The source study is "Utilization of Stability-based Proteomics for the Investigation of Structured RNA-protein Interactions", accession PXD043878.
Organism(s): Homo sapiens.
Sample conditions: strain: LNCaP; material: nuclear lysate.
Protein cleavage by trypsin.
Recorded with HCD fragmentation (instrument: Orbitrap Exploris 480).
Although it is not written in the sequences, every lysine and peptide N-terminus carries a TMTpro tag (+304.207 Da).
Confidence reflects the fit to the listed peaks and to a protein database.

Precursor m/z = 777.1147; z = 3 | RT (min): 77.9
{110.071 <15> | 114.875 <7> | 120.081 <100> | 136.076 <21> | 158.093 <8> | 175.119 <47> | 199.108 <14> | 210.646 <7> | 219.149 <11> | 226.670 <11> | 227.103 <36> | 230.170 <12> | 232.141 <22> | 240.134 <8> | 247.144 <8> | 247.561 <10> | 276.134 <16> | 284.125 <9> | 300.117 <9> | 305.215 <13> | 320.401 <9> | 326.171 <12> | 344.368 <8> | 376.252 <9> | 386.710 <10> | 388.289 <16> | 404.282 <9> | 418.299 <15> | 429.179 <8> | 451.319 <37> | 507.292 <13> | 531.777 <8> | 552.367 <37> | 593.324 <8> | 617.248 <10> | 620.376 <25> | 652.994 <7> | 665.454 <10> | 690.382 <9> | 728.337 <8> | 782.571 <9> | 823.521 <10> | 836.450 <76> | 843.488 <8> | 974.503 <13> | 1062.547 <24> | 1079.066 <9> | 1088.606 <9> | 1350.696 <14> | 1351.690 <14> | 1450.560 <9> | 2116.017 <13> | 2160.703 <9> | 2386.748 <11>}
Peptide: AMITDPEVVFVASLTK (99%)
Elemental formula: C94[13C]14H179N19[15N]4O30S
Calculated mass: 2328.3260 Da
Precursor mass error: -1.6 ppm
Share of listed intensity explained: 42%
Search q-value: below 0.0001
Source protein: Intermembrane lipid transfer protein VPS13C (VPS13C, Q709C8)
Location: 2107-2122
Peak identities: y1 451.319; y2 552.367; y3 665.454; y5 823.521; b1 376.252; b2 507.292; b3 620.376; b5 836.450; b7 1062.547; int(PEV) 326.171; immonium F 120.081; cleaved tag 305.215